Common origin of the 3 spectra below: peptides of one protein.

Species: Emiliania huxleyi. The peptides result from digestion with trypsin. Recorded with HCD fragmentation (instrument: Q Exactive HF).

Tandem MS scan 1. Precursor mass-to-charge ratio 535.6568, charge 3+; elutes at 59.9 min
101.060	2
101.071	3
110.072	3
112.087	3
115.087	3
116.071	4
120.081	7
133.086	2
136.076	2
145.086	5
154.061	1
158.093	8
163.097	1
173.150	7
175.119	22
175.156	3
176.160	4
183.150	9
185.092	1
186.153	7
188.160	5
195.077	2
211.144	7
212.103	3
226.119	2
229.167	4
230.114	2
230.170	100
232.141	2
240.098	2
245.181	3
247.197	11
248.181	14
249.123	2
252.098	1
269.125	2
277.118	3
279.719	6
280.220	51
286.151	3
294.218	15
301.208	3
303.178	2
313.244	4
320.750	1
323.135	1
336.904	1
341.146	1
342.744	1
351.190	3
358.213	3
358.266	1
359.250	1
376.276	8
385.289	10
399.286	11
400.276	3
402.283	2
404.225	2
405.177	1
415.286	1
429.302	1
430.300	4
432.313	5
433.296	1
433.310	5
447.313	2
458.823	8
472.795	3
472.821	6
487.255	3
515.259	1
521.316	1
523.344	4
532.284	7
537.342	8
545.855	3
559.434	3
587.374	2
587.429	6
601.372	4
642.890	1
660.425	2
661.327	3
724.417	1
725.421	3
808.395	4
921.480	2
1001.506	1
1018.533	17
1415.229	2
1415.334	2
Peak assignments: 175.119 y1 +R, 303.178 y2 +Q, 404.225 y3 +T, 532.284 y4 +Q, 661.327 y5 +E, 808.395 y6 +F, 921.480 y7 +L, 1018.533 y8 +P, 587.429 b1 +(tmt)-K(tmt), 294.218 b1^2+, 342.744 b2^2+ +P, 399.286 b3^2+ +L, 472.821 b4^2+ +F, 537.342 b5^2+ +E, 601.372 b6^2+ +Q, 158.093 y1-NH3, 286.151 y2-NH3, 515.259 y4-NH3, 1001.506 y8-NH3, 642.890 b7-H2O^2+, 559.434 a1, 358.213 internal-PLF, 405.177 internal-FEQ, 487.255 internal-PLFE, 101.071 imm Q, 112.087 imm R-NH3, 120.081 imm F, 230.170 tag ion
Suggested sequence: (tmt)-K(tmt)PLFEQTQR
Reliability: confident, 99%

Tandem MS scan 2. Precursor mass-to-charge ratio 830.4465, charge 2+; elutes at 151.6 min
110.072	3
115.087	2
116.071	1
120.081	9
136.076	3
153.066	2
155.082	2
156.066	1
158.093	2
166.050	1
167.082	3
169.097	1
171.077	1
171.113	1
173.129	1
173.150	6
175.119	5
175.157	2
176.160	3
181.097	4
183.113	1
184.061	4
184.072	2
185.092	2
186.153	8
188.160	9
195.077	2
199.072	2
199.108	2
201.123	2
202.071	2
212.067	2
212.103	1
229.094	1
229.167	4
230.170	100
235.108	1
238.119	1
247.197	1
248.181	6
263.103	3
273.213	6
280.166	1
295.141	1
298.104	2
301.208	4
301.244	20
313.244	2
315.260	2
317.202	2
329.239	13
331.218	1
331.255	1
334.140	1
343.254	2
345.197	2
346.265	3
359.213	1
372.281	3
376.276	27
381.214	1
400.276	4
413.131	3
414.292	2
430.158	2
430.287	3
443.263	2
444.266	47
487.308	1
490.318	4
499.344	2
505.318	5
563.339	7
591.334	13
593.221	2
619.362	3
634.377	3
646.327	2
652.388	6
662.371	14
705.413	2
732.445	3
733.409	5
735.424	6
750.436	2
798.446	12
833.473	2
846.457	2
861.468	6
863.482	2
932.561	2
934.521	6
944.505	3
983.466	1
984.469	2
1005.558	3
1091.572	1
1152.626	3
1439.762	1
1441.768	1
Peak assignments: 376.276 y1 +K(tmt), 505.318 y2 +E, 652.388 y3 +F, 329.239 b1 +(tmt)-V, 444.266 b2 +D, 591.334 b3 +F, 662.371 b4 +A, 733.409 b5 +A, 861.468 b6 +Q, 487.308 y2-H2O, 634.377 y3-H2O, 735.424 y4-CH4SO, 863.482 y5-CH4SO, 934.521 y6-CH4SO, 1005.558 y7-CH4SO, 1152.626 y8-CH4SO, 944.505 b7-CH4SO, 1091.572 b8-CH4SO, 301.244 a1, 563.339 a3, 705.413 a5, 833.473 a6, 798.446 precursor-CH4SO^2+, 334.140 internal-DFA, 120.081 imm F, 230.170 tag ion
Suggested sequence: (tmt)-VDFAAQM(ox)FEK(tmt)
Reliability: confident, 99%

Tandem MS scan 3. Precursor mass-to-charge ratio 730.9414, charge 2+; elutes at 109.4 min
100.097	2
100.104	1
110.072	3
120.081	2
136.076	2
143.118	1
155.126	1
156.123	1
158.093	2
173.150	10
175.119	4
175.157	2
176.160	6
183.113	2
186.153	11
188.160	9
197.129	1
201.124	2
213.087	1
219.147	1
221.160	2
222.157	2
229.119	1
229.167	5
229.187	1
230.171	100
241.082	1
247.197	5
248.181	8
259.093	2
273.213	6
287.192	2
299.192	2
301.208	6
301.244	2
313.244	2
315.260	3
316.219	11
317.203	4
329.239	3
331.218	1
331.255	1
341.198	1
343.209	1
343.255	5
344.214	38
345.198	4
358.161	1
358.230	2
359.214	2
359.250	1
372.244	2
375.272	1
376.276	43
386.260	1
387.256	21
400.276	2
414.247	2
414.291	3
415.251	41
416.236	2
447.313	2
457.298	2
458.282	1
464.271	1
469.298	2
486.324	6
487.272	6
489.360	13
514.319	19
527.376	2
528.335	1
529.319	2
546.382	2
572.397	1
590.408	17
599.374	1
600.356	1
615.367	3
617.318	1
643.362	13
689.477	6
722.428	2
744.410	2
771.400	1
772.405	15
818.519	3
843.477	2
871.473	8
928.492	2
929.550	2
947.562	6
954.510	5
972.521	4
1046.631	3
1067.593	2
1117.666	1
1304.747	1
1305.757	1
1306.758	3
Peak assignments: 376.276 y1 +K(tmt), 489.360 y2 +L, 590.408 y3 +T, 689.477 y4 +V, 818.519 y5 +E, 947.562 y6 +E, 1046.631 y7 +V, 1117.666 y8 +A, 344.214 b1 +(tmt)-N, 415.251 b2 +A, 514.319 b3 +V, 643.362 b4 +E, 772.405 b5 +E, 871.473 b6 +V, 972.521 b7 +T, 359.250 y1-NH3, 572.397 y3-H2O, 929.550 y6-H2O, 954.510 b7-H2O, 1067.593 b8-H2O, 316.219 a1, 387.256 a2, 486.324 a3, 615.367 a4, 744.410 a5, 843.477 a6, 722.428 precursor-NH3^2+, 183.113 internal-VT-H2O, 201.124 internal-VT, 229.119 internal-VE, 241.082 internal-EE-H2O, 259.093 internal-EE, 358.161 internal-VEE, 230.171 tag ion
Suggested sequence: (tmt)-NAVEEVTLK(tmt)
Reliability: confident, 99%

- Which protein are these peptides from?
  Ribosomal protein L3 (EMIHUDRAFT_351077, R1CSW1).

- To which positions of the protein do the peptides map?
  VDFAAQMFEK (74-83), KPLFEQTQR (222-230), NAVEEVTLK (231-239).

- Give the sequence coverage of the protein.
  28 of 270 amino acid residues (10%).